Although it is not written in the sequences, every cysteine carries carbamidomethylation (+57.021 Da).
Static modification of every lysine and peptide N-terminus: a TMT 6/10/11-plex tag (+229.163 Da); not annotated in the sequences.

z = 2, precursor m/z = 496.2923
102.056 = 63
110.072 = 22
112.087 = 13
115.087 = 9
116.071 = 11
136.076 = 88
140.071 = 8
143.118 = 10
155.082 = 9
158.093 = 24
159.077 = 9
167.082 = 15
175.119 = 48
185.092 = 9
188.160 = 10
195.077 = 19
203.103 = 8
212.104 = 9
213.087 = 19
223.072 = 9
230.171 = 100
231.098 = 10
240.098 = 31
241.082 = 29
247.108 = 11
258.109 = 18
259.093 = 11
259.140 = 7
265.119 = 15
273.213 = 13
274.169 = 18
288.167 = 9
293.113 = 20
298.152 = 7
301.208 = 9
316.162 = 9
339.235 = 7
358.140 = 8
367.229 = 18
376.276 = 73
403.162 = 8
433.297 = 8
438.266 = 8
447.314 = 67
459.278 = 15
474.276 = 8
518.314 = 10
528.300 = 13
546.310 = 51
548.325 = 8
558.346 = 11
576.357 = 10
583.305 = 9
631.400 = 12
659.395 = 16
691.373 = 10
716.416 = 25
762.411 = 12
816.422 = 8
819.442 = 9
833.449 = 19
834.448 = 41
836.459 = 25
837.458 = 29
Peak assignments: 175.119 is y1, 691.373 is y7, 301.208 is b1, 459.278 is b3, 546.310 is b4, 659.395 is b5, 716.416 is b6, 158.093 is y1-NH3, 259.140 is y2-NH3, 316.162 is y3-NH3, 528.300 is b4-H2O, 273.213 is a1, 518.314 is a4, 631.400 is a5, 112.087 is R-NH3 immonium, 230.171 is intact tag
First choice: AGTSLGTR
How sure: confident
Modifications: only the fixed ones
Elemental formula: C38[13C]4H75N12[15N]O14
Theoretical neutral mass: 990.5661 Da
Mass error: +4.0 ppm
Bonds covered: 6 of 7
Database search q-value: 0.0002
Protein match: NADH dehydrogenase [ubiquinone] 1 alpha subcomplex subunit 4-like 2 (Ndufa4l2, Q4FZG9)
Protein positions: 2-9
Neutral mass: 990.570 Da

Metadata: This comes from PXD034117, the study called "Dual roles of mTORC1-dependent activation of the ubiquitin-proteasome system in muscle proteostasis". Sample species: Mus musculus. Sample conditions: material: skeletal muscle. Protease used: trypsin. Acquired on Q Exactive HF.